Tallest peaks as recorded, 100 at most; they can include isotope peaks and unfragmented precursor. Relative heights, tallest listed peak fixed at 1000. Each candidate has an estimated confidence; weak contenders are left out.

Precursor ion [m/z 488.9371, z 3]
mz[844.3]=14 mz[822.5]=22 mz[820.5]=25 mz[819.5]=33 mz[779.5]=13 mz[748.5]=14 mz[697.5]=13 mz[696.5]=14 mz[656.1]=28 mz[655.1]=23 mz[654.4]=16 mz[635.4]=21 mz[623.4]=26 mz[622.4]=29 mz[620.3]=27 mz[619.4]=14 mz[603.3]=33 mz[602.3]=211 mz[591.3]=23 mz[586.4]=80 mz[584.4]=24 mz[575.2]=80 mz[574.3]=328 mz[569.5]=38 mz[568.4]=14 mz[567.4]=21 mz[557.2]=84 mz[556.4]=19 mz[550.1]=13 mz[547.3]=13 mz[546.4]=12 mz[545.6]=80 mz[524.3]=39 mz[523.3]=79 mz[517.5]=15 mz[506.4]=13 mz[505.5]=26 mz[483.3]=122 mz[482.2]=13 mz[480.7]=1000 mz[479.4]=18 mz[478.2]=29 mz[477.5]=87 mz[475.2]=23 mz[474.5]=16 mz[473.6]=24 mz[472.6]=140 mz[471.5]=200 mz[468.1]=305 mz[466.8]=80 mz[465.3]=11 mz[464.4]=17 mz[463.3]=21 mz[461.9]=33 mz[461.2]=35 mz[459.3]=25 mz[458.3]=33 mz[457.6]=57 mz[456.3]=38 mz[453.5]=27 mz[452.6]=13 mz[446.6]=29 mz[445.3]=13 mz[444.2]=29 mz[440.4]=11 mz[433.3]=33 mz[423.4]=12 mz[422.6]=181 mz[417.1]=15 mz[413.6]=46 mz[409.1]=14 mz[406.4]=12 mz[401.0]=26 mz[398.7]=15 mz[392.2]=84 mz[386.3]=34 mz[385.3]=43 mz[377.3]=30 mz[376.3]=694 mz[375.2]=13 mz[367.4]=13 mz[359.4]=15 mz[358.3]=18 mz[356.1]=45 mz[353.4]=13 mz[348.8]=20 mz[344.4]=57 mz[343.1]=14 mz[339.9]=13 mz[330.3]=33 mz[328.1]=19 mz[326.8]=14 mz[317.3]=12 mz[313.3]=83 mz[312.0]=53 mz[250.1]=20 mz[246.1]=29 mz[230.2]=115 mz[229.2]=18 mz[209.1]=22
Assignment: (+229.16)-HLSEM(+15.99)VM(+15.99)K(+229.16)
Confidence: probable
Modified residues: a TMT 6/10/11-plex tag on the N-terminus, oxidation on M5, oxidation on M7 and a TMT 6/10/11-plex tag on K8
Chemical formula: C57[13C]8H111N13[15N]2O18S2
Matched intensity: 25%
Backbone bonds with an ion: 5 of 7
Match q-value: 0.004
Source protein: Centrosomal protein of 63 kDa (CEP63, Q96MT8)
Precursor neutral mass: 1463.789 Da
Assignments: 376.3 -> y1, 377.3 -> y1 isotope, 385.3 -> y4++, 422.6 -> b5++, 471.5 -> b6++, 483.3 -> precursor-H2O+++, 523.3 -> y2, 545.6 -> b7++, 567.4 -> b3, 622.4 -> y3

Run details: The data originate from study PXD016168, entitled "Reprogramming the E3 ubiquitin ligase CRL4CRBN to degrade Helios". Organism: Homo sapiens. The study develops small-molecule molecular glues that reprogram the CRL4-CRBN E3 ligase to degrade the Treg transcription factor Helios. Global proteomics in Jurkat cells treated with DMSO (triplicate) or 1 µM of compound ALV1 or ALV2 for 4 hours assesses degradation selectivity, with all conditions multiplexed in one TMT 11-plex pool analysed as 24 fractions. The sample: run type: fraction series; strain: Jurkat; material: cells; health: T-cell acute lymphoblastic leukemia cell line; time: 4 hours; tmt channels: vehicle (DMSO) x3, ALV1 1 µM, ALV2 1 µM; fraction: 23. Digestion of the proteins employed trypsin. MS/MS on Orbitrap Fusion Lumos, fragmentation by CID. Fragment tolerance: 0.5 m/z.